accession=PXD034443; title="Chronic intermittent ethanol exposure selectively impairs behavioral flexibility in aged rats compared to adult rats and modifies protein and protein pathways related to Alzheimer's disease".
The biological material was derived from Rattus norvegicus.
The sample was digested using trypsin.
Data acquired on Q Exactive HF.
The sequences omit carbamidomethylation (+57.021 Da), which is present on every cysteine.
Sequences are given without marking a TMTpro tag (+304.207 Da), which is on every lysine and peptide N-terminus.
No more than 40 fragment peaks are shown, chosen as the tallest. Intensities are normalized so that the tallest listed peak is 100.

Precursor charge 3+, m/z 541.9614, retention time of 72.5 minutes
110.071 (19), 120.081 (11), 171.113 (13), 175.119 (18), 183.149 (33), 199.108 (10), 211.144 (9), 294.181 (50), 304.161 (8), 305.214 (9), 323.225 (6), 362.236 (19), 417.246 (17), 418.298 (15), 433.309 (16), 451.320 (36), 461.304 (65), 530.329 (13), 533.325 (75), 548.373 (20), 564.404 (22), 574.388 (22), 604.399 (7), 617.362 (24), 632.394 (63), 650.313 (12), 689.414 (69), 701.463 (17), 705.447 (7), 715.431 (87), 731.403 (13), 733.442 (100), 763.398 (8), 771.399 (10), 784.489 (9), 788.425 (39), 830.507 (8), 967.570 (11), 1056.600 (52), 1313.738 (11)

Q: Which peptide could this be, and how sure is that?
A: GVIDM(ox)GNSLIER (0.99)

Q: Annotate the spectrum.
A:
175.119 y(1)
304.161 y(2)
305.214 whole tag
362.236 b(1)
417.246 y(3)
433.309 a(2)
461.304 b(2)
530.329 y(4)
574.388 b(3)
617.362 y(5)
689.414 b(4)
731.403 y(6)
771.399 y(7)-17
788.425 y(7)

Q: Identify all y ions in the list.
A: y1, y2, y3, y4, y5, y6 and y7.